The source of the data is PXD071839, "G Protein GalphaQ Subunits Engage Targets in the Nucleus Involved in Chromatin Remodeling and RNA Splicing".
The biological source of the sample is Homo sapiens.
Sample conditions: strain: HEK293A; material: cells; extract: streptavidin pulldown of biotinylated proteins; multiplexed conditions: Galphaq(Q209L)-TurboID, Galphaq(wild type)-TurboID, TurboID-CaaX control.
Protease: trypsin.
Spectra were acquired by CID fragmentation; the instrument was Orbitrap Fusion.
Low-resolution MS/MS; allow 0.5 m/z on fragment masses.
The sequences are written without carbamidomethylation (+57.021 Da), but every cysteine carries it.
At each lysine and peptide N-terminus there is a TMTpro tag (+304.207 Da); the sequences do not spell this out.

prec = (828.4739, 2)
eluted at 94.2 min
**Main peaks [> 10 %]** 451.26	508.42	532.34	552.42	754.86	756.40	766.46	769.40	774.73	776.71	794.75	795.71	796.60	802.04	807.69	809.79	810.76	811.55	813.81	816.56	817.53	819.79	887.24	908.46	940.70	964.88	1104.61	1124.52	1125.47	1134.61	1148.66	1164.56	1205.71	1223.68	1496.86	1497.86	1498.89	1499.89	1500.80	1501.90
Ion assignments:
451.26 y(1)
532.34 b(2)
552.42 y(2)
819.79 prec-H2O^2+
1104.61 b(7)
1124.52 y(7)
1125.47 y(7) 13C
1205.71 b(8)
Leading candidate: NLSNEELTK 0.95
Formula: C59[13C]14H124N14[15N]4O24; Mass error: -3.3 ppm; Intensity explained: 23%; Bond coverage: 3 of 8; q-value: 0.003; Protein's organism: Homo sapiens; Residues the ladder does not order: N1-L2, S3-L7